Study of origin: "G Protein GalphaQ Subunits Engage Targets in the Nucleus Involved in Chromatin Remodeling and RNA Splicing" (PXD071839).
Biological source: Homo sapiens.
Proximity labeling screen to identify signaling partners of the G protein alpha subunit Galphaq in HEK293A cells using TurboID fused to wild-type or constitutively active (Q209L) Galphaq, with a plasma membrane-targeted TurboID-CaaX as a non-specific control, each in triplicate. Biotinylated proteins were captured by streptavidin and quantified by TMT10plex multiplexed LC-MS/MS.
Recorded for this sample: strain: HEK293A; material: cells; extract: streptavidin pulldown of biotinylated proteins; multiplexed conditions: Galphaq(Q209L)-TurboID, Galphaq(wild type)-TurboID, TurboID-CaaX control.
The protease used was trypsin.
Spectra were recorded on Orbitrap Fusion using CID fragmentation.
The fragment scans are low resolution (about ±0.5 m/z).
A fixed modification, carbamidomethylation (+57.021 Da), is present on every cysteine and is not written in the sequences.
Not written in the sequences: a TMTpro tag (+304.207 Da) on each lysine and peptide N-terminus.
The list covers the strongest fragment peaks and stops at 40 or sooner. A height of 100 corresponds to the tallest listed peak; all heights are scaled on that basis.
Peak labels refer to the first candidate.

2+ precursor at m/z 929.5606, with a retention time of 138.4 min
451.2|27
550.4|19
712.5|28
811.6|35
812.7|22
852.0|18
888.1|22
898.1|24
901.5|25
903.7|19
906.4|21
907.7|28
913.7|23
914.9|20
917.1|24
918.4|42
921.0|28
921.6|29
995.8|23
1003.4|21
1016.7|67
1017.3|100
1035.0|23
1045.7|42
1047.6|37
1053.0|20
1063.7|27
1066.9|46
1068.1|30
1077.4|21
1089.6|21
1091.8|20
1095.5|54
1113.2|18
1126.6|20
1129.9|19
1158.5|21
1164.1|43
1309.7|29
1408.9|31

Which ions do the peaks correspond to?
451.2  y1
550.4  y2
1047.6  y6
1309.7  y8
712.5  b3
811.6  b4
906.4  b5-H2O
812.7  b4 iso1

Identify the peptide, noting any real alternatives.
MLYVLQQQVK
Posterior probability: 98%

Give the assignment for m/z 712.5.
The m/z 712.5 peak is b3, meaning the first 3 residues (MLY), charge 1+.

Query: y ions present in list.
y1, y2, y6 and y8.

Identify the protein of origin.
Protein moonraker (KIAA0753, Q2KHM9), residues 268 to 277.

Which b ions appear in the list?
b3 and b4.